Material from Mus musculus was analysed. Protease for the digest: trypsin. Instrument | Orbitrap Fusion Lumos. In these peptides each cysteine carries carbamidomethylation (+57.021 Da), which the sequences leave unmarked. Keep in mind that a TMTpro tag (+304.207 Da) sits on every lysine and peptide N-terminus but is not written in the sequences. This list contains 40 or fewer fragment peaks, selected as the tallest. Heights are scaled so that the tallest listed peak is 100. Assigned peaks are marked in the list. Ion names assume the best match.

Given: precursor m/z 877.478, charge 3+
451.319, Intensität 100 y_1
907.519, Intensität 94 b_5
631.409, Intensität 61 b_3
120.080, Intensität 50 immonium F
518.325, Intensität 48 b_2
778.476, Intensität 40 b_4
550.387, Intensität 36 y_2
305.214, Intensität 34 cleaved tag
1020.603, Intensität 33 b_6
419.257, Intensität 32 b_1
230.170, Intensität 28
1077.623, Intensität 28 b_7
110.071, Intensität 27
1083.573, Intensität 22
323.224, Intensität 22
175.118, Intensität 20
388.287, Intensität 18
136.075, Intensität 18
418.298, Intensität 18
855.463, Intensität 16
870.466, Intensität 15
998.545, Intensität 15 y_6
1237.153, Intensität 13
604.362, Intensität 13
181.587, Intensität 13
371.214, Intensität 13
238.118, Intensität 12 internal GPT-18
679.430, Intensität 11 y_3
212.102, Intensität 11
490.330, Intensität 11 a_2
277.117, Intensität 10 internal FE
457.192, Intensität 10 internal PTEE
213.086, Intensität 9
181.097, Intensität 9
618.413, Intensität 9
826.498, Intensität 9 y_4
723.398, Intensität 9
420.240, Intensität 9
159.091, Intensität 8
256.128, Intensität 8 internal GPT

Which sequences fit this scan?
#1 NVIFEIGPTEEVGDFEVK 99%

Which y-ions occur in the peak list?
y1, y2, y3, y4 and y6.